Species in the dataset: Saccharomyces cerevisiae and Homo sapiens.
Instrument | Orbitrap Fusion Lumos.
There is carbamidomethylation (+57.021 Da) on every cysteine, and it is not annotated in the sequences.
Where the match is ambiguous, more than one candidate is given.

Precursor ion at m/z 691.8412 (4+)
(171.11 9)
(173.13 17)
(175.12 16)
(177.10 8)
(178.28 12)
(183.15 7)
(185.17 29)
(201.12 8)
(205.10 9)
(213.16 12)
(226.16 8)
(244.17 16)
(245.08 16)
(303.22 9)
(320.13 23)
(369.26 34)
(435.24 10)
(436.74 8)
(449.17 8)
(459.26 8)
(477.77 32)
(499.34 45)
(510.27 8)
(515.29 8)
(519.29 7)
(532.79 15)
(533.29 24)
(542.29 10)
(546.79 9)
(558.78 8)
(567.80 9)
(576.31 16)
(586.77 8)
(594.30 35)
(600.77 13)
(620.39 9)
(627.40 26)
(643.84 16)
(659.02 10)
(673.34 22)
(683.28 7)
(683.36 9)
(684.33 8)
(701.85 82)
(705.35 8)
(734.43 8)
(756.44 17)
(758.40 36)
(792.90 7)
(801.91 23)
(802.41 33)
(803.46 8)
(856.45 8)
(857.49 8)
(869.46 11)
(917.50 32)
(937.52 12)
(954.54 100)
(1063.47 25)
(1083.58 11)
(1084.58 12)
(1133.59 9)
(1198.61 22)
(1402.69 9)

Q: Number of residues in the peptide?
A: Number of residues: 25.

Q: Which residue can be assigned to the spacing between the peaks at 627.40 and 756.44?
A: The residue mass of glutamate (E) is 129.04, which matches the gap of 129.04.

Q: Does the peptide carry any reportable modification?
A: Yes. The peptide carries the following: phosphorylation on S9.

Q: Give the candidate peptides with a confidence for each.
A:
#1 VLRPPGGGS(ph)NFSLGFDEPTEQPVRK (99%)

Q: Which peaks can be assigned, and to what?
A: int(LG) = 171.11, int(SL-CO) = 173.13, int(GF-CO) = 177.10, a2 = 185.17, int(SL) = 201.12, int(GF) = 205.10, b2 = 213.16, int(DE) = 245.08, y2 = 303.22, int(GFD) = 320.13, b3 = 369.26, int(GFDE) = 449.17, b10-H3PO4++ = 459.26, y8++ = 477.77, y4 = 499.34, b11-H3PO4++ = 532.79, y9-H2O++ = 533.29, y9++ = 542.29, b12-H3PO4++ = 576.31, b6 = 620.39, y5 = 627.40, y11++ = 673.34, y12++ = 701.85, b8 = 734.43, y6 = 756.44, y13++ = 758.40, y14-H2O++ = 792.90, y14++ = 801.91, y14++ isotope = 802.41, b9-H3PO4 = 803.46, y7 = 857.49, b10-H3PO4 = 917.50, y8-NH3 = 937.52, y8 = 954.54, y9 = 1083.58, y9 isotope = 1084.58, y10 = 1198.61, y12 = 1402.69

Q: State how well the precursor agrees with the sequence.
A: The m/z calculates to 691.8418, so the error is -0.9 ppm.

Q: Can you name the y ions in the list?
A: y2, y4, y5, y6, y7, y8, y9, y10, y11, y12, y13 and y14.

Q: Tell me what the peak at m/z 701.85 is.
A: The identity of the m/z 701.85 peak is y12++: the last 12 residues (GFDEPTEQPVRK), charge 2+.